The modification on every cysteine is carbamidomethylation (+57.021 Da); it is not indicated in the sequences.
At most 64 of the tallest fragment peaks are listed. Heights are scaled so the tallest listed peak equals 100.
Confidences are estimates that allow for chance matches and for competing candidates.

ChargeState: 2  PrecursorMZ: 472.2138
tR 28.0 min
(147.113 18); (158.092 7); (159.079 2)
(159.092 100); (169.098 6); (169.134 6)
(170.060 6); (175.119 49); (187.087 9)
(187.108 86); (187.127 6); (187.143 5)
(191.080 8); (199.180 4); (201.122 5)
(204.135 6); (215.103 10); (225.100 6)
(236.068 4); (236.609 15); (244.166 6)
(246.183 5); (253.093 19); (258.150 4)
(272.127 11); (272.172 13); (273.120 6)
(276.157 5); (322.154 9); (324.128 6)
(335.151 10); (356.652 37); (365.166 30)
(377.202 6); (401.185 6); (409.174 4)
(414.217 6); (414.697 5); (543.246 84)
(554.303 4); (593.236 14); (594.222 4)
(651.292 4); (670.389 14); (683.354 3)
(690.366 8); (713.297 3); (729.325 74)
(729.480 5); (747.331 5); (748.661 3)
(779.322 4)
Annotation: y1 = 175.119, y2 = 335.151, y4 = 543.246, y4++ = 272.127, y5 = 729.325, y5++ = 365.166, y6++ = 414.697, b2 = 215.103, b3 = 401.185, y1-NH3 = 158.092, y5-NH3++ = 356.652, a2 = 187.108, immonium W = 159.092
Best hit: DVWAHCR
Confidence in the match: 85%
Alternative assignments: something unlisted 15%
Modified residues: only the fixed ones
Molecular formula: C40H58N14O11S
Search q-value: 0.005
Protein's organism: Mus musculus

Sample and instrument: The sample derives from Mus musculus. Conditions of this sample: genotype: wild type; material: platelet releasate; treatment: thrombin 0.5 U/ml; time: 5 min; sex: male. Enzymatic digestion was performed using trypsin. Instrument: Q Exactive HF, HCD.